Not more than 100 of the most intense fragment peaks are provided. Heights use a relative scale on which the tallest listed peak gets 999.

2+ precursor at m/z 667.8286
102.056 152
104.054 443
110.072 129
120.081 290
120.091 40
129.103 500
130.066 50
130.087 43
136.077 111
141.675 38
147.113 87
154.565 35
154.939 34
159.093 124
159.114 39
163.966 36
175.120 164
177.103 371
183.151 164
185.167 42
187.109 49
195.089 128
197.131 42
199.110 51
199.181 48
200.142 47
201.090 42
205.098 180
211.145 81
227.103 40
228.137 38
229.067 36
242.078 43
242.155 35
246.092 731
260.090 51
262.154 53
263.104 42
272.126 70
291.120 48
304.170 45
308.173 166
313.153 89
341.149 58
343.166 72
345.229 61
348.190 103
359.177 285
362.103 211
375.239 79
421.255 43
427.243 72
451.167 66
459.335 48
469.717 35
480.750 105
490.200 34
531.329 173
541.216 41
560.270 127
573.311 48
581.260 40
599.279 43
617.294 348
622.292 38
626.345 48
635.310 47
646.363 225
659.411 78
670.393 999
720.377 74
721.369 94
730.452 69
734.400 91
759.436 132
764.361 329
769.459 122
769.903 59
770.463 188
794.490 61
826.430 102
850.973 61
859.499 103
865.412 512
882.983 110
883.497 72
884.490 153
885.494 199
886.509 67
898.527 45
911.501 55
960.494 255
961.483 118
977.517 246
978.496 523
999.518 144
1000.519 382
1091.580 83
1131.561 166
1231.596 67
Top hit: GFMDDVPVEAVR
Chance of being right: 99%
Close rivals: none close
PTMs: none | Theoretical neutral mass: 1333.6336 Da | Intensity explained: 25% | Bonds covered: 7 of 11 | Measured neutral mass: 1333.643 Da | Order not shown by the fragments: G1-F2, P7-E9, A10-V11
Interpreted peaks: E immonium 102.056 | M immonium 104.054 | F immonium 120.081 | y(1) 175.120 | a(2) 177.103 | b(2) 205.098 | y(3) 345.229 | int MDD 362.103 | b(4) 451.167 | y(6) 670.393 | y(7) 769.459 | y(8) 884.490 | y(9) 999.518

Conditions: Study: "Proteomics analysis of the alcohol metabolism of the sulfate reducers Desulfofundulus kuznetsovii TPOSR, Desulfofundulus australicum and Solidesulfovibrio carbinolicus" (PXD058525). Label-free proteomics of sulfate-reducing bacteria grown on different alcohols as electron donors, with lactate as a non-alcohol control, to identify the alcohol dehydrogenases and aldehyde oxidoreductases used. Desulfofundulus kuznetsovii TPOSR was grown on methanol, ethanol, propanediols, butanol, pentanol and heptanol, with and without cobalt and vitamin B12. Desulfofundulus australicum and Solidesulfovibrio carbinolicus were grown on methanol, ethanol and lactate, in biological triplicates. Sample conditions: material: cells; genotype: wild type; treatment: electron donor: ethanol; dose: 20 mM; medium: sulfate basal medium with cobalt and vitamin B12; time: mid-exponential phase. The digestion used trypsin. Note that the data were acquired on Orbitrap Exploris 480 with HCD fragmentation.